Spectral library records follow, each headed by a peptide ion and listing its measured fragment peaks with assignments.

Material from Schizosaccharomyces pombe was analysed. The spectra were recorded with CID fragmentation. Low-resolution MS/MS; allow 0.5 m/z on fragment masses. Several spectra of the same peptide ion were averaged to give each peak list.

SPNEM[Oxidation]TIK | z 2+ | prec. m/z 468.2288
147.10(8%) y1, 157.20(6%) a2, 185.20(12%) b2, 216.10(4%), 226.20(4%), 269.10(3%), 279.10(6%), 281.00(8%) b3-H2O,
282.20(5%), 296.20(20%), 341.30(4%), 346.50(3%), 358.40(8%), 359.20(6%), 361.40(6%) y3, 367.40(7%),
370.10(3%), 376.30(17%) y6^2+, 392.90(13%), 404.20(4%), 415.40(12%), 416.20(12%), 422.40(4%), 423.10(9%),
424.80(100%) y7^2+, 427.30(9%), 428.20(14%) b4, 429.70(4%), 432.90(16%), 436.00(65%), 436.40(46%), 441.40(10%),
446.00(49%), 447.00(7%), 449.50(8%), 450.10(32%), 451.10(17%), 452.90(4%), 455.90(4%), 457.70(10%),
459.10(74%) p-H2O^2+, 459.80(98%), 460.40(19%), 508.20(17%) y4, 551.90(6%), 557.00(6%), 573.30(5%), 575.40(4%) b5,
588.20(4%), 615.40(5%), 619.40(4%) y5-H2O, 637.50(34%) y5, 638.50(6%) y5 M+1, 647.40(9%), 706.40(6%), 733.40(4%) y6-H2O,
734.30(4%), 751.40(55%) y6, 752.40(16%) y6 M+1, 771.40(10%) b7-H2O, 772.30(6%), 789.30(8%) b7, 790.40(5%) b7 M+1, 807.00(3%)
Estimated confidence: 99%

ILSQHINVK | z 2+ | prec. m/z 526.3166
199.20(12%) a2, 227.10(11%) b2, 246.20(9%) y2, 343.10(13%), 360.30(21%) y3, 404.30(28%), 405.50(11%), 411.40(10%),
413.30(77%) y7^2+, 416.90(11%), 459.00(10%), 464.40(15%), 465.80(9%), 467.40(9%), 468.50(14%), 469.90(65%) y8^2+,
473.30(42%) y4, 474.40(16%) y4 M+1, 475.00(15%), 477.40(9%), 479.10(13%), 481.90(15%), 483.40(15%), 484.50(13%),
486.10(18%), 487.10(11%), 490.00(13%), 491.10(32%), 492.40(10%), 493.90(12%), 494.40(16%), 495.30(20%),
496.40(10%), 498.20(12%), 499.30(10%), 500.20(12%), 502.40(14%), 506.10(15%), 508.30(40%), 509.10(27%),
513.60(25%), 515.80(31%), 517.60(86%) p-H2O^2+, 576.70(10%), 579.30(12%) b5, 610.30(34%) y5, 611.30(11%) y5 M+1, 629.20(10%),
649.00(10%), 675.50(9%), 679.50(10%), 690.00(10%), 690.60(9%), 692.20(15%), 693.40(10%), 721.50(12%),
738.60(18%), 739.60(10%), 745.40(11%), 807.50(14%), 825.40(100%) y7, 826.40(40%) y7 M+1, 905.60(14%) b8, 906.70(10%) b8 M+1
Estimated confidence: 99%

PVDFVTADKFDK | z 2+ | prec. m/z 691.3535
262.20(8%) y2, 312.20(27%) b3, 409.20(11%) y3, 431.20(13%) a4, 459.10(32%) b4, 460.20(8%) b4 M+1, 519.30(11%), 530.20(10%) a5,
537.30(36%) y4, 538.40(10%) y4 M+1, 553.90(14%), 558.20(29%) b5, 559.10(8%) b5 M+1, 593.50(52%) y10^2+, 618.10(11%), 618.60(12%),
627.20(7%), 634.10(8%), 641.30(15%) b6-H2O, 642.80(22%) y11^2+, 645.40(7%), 647.90(14%), 648.40(11%), 649.60(9%),
652.20(17%) y5, 659.10(11%) b6, 662.50(7%), 664.50(16%), 666.10(8%), 667.50(13%), 668.20(6%), 672.10(17%),
673.20(30%), 674.20(16%), 678.30(13%), 682.20(19%) p-H2O^2+, 682.80(13%), 723.40(26%) y6, 724.40(10%) y6 M+1, 806.30(16%) y7-H2O,
807.40(8%) y7-H2O M+1, 824.30(100%) y7, 825.40(33%) y7 M+1, 827.30(7%) b8-H2O, 835.40(10%), 845.20(41%) b8, 846.30(14%) b8 M+1, 867.90(7%),
890.30(10%), 905.30(8%) y8-H2O, 923.30(45%) y8, 924.40(15%) y8 M+1, 973.30(7%) b9, 1070.30(37%) y9, 1071.40(26%) y9 M+1, 1102.40(7%) b10-H2O,
1120.40(14%) b10, 1121.40(10%) b10 M+1, 1167.40(9%) y10-H2O, 1168.30(6%) y10-H2O M+1, 1185.30(58%) y10, 1186.30(27%) y10 M+1, 1235.40(37%) b11, 1236.40(27%) b11 M+1
Estimated confidence: 99%